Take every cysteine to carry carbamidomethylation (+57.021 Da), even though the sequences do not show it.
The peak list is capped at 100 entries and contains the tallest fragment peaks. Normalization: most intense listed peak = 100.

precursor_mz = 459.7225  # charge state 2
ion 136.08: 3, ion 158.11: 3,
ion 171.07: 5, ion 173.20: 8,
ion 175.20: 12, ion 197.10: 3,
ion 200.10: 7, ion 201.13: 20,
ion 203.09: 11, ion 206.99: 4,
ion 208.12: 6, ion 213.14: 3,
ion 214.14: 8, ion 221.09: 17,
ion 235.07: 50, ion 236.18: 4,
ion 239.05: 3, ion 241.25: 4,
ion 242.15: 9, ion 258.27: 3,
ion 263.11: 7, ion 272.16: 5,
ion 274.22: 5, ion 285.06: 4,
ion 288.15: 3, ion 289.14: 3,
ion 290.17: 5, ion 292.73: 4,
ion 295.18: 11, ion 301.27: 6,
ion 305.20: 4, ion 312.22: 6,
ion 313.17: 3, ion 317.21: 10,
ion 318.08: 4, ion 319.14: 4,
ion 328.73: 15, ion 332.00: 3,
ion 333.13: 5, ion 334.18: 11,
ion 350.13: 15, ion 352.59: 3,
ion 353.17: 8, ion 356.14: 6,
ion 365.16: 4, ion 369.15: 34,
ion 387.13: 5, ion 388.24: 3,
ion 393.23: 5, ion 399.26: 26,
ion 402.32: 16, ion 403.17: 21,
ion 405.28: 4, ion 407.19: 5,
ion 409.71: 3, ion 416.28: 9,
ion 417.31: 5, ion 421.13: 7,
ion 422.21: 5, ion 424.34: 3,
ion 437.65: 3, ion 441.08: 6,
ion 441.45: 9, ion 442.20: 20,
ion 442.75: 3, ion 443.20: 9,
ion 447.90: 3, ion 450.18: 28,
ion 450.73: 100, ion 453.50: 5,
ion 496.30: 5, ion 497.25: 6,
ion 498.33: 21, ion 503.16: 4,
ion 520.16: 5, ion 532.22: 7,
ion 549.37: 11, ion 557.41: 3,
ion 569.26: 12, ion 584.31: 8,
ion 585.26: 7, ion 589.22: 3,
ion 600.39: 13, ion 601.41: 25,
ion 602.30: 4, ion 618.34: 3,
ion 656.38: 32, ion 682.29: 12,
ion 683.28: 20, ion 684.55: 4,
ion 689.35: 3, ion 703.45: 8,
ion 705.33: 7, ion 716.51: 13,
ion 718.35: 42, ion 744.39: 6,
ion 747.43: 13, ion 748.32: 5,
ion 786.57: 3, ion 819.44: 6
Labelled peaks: y1 +R 175.20, y2 +H 312.22, y3 +S 399.26, y4 +V 498.33, y5 +A 569.26, y6 +S 656.38, y6++ 328.73, y7++ +F 402.32, b2 +DF 263.11, b3 +S 350.13, b4 +A 421.13, b7 +VSH 744.39, y1-NH3 158.11, y2-NH3 295.18, b4-H2O 403.17, a2 235.07, prec-H2O++ 450.73
Candidate sequences:
- DFSAVSHR [firm]
Precursor error: -5.5 ppm
Share of listed intensity explained: 36%
Source protein: Uncharacterized protein (AB1Y20_007441, A0AB34IXH0)
Position in protein: 298-305
Taxon: Prymnesium parvum
Neutral mass: 917.430 Da

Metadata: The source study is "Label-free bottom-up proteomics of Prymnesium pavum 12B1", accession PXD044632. The sample was sourced from Prymnesium parvum. The sample: strain: 12B1; material: lyophilized cell pellet; extract: tryptic peptides (urea/SDS lysate). Protein cleavage by trypsin. Fragmentation: CID; instrument: Orbitrap Fusion. Fragment m/z values are accurate only to about 0.5.